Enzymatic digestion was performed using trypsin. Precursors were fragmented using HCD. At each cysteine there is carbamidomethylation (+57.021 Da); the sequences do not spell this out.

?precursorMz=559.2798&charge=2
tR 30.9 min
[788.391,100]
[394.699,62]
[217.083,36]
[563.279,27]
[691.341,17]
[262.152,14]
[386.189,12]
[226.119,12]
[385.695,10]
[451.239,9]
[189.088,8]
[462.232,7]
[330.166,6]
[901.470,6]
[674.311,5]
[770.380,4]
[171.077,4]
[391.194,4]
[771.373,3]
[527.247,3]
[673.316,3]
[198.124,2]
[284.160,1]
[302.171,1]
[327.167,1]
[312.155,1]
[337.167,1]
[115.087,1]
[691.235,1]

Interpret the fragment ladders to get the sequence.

A neutral mass of 1116.545 Da follows from the precursor at m/z 559.2798 with charge 2+.

y series, reading in from the C-terminus, initial value water plus a proton (19.018):
y2 262.152: +243.134 = maybe D + K, or R + S; order not shown
y3 391.194: +129.042 = E
y4 462.232: +71.038 = A
y5 563.279: +101.047 = T
y6 691.341: +128.062 = Q
y7 788.391: +97.050 = P
y8 901.470: +113.079 = L/I
Gap between the last y ion and the whole peptide (MH+): 216.08 = maybe D + T, or E + S; order not shown

b ladder from the N-terminus, baseline proton = 1.007:
b2 217.083: +216.076 = maybe D + T, or E + S; order not shown
b3 330.166: +113.083 = L/I

Together the steps give [216.076]LPQTAE[243.134], with each open stretch written as its mass. L stands for leucine or isoleucine, which have the same mass.

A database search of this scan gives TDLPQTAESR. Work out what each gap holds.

216.076: TD, 216.075 by calculation
243.134: SR, 243.133 by calculation
Its calculated mass is 1116.541 Da, and the precursor gives 1116.545.

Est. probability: 99%
Peak labels:
189.088,a(2)
198.124,PQ-28 internal
217.083,b(2)
226.119,PQ internal
262.152,y(2)
302.171,a(3)
312.155,b(3)-18
327.167,PQT internal
330.166,b(3)
337.167,y(6)-18^2
385.695,y(7)-18^2
386.189,y(7)-17^2
391.194,y(3)
394.699,y(7)^2
451.239,y(8)^2
462.232,y(4)
527.247,PQTAE internal
563.279,y(5)
674.311,y(6)-17
691.341,y(6)
770.380,y(7)-18
788.391,y(7)
901.470,y(8)